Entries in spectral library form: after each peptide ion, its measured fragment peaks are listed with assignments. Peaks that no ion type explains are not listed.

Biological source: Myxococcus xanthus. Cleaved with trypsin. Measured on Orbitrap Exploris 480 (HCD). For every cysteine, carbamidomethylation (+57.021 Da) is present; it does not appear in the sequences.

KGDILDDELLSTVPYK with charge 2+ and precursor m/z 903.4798
mz = 261.12, abundance = 10, label = PY internal
mz = 283.14, abundance = 4, label = b3-H2O
mz = 301.15, abundance = 8, label = b3
mz = 310.18, abundance = 11, label = y2
mz = 386.24, abundance = 4, label = a4
mz = 389.22, abundance = 4, label = y3-H2O
mz = 407.23, abundance = 100, label = y3
mz = 414.23, abundance = 8, label = b4
mz = 506.30, abundance = 5, label = y4
mz = 527.32, abundance = 7, label = b5
mz = 641.83, abundance = 4, label = b12-H2O++
mz = 642.35, abundance = 10, label = b6
mz = 694.38, abundance = 8, label = y6
mz = 757.38, abundance = 7, label = b7
mz = 801.91, abundance = 7, label = y14-H2O++
mz = 886.42, abundance = 8, label = b8
mz = 894.47, abundance = 10, label = prec-H2O++
mz = 894.96, abundance = 13, label = prec-NH3++
mz = 920.54, abundance = 4, label = y8
mz = 999.50, abundance = 12, label = b9
mz = 1049.59, abundance = 6, label = y9
mz = 1112.58, abundance = 10, label = b10
mz = 1164.61, abundance = 7, label = y10
mz = 1199.63, abundance = 7, label = b11
mz = 1279.64, abundance = 14, label = y11
mz = 1282.65, abundance = 9, label = b12-H2O
mz = 1300.66, abundance = 7, label = b12
mz = 1371.73, abundance = 4, label = a13
mz = 1381.72, abundance = 21, label = b13-H2O
mz = 1392.72, abundance = 11, label = y12
mz = 1399.73, abundance = 31, label = b13
mz = 1505.81, abundance = 5, label = y13
mz = 1677.86, abundance = 6, label = y15
ID confidence: 99%

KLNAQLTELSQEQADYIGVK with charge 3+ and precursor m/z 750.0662
mz = 258.11, abundance = 15, label = QE internal
mz = 303.20, abundance = 52, label = y3
mz = 314.15, abundance = 5, label = NAQ internal
mz = 344.18, abundance = 5, label = LTE internal
mz = 345.14, abundance = 12, label = SQE internal
mz = 356.23, abundance = 5, label = b3
mz = 376.23, abundance = 20, label = b7-H2O++
mz = 385.23, abundance = 9, label = b7++
mz = 416.29, abundance = 22, label = y4
mz = 438.24, abundance = 11, label = y8-H2O++
mz = 440.75, abundance = 21, label = b8-H2O++
mz = 449.75, abundance = 10, label = b8++
mz = 506.30, abundance = 6, label = b9++
mz = 538.30, abundance = 6, label = b5-NH3
mz = 540.81, abundance = 8, label = b10-H2O++
mz = 549.82, abundance = 13, label = b10++
mz = 555.32, abundance = 16, label = b5
mz = 566.78, abundance = 18, label = y10-H2O++
mz = 579.35, abundance = 24, label = y5
mz = 604.84, abundance = 5, label = b11-H2O++
mz = 610.80, abundance = 5, label = y11-NH3++
mz = 619.31, abundance = 6, label = y11++
mz = 651.38, abundance = 5, label = b6-NH3
mz = 668.41, abundance = 32, label = b6
mz = 678.36, abundance = 11, label = b12++
mz = 694.38, abundance = 41, label = y6
mz = 765.41, abundance = 70, label = y7
mz = 769.46, abundance = 21, label = b7
mz = 870.50, abundance = 4, label = a8
mz = 875.46, abundance = 5, label = y8-H2O
mz = 876.44, abundance = 21, label = y8-NH3
mz = 880.49, abundance = 11, label = b8-H2O
mz = 881.48, abundance = 11, label = b8-NH3
mz = 893.47, abundance = 67, label = y8
mz = 898.50, abundance = 100, label = b8
mz = 993.58, abundance = 5, label = b9-H2O
mz = 994.58, abundance = 6, label = b9-H2O 13C
mz = 1004.51, abundance = 12, label = y9-H2O
mz = 1011.58, abundance = 51, label = b9
mz = 1022.52, abundance = 69, label = y9
mz = 1080.61, abundance = 13, label = b10-H2O
mz = 1098.61, abundance = 23, label = b10
mz = 1133.55, abundance = 18, label = y10-NH3
mz = 1150.57, abundance = 23, label = y10
mz = 1220.58, abundance = 12, label = y11-NH3
mz = 1226.67, abundance = 9, label = b11
mz = 1237.61, abundance = 32, label = y11
mz = 1350.69, abundance = 6, label = y12
mz = 1355.73, abundance = 8, label = b12
ID confidence: 99%

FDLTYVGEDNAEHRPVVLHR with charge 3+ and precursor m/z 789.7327
mz = 263.10, abundance = 22, label = b2
mz = 263.14, abundance = 2, label = YV internal
mz = 265.12, abundance = 4, label = TY internal
mz = 312.15, abundance = 5, label = DLT-H2O internal
mz = 330.17, abundance = 3, label = DLT internal
mz = 376.19, abundance = 9, label = b3
mz = 449.24, abundance = 2, label = a4
mz = 459.22, abundance = 12, label = b4-H2O
mz = 477.23, abundance = 10, label = b4
mz = 507.31, abundance = 8, label = y8++
mz = 612.30, abundance = 4, label = a5
mz = 622.29, abundance = 6, label = b5-H2O
mz = 640.30, abundance = 4, label = b5
mz = 664.37, abundance = 12, label = y11++
mz = 702.37, abundance = 3, label = y18+++
mz = 720.46, abundance = 4, label = y6
mz = 721.88, abundance = 9, label = y12++
mz = 739.37, abundance = 3, label = b6
mz = 783.73, abundance = 2, label = prec-H2O+++
mz = 784.07, abundance = 4, label = prec-H2O+++ 13C
mz = 786.41, abundance = 10, label = y13++
mz = 805.90, abundance = 3, label = y14-H2O++
mz = 806.41, abundance = 5, label = y14-NH3++
mz = 814.92, abundance = 100, label = y14++
mz = 855.44, abundance = 2, label = y15-H2O++
mz = 855.94, abundance = 3, label = y15-NH3++
mz = 864.45, abundance = 62, label = y15++
mz = 937.47, abundance = 3, label = y16-NH3++
mz = 945.98, abundance = 55, label = y16++
mz = 988.00, abundance = 2, label = y17-NH3++
mz = 996.51, abundance = 39, label = y17++
mz = 1053.06, abundance = 8, label = y18++
ID confidence: 99%

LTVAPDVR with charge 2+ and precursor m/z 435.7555
mz = 268.17, abundance = 6, label = VAP internal
mz = 274.19, abundance = 100, label = y2
mz = 296.20, abundance = 23, label = b3-H2O
mz = 469.24, abundance = 7, label = y4-NH3
mz = 486.27, abundance = 43, label = y4
mz = 557.30, abundance = 59, label = y5
mz = 656.37, abundance = 92, label = y6
mz = 757.42, abundance = 31, label = y7
ID confidence: 99%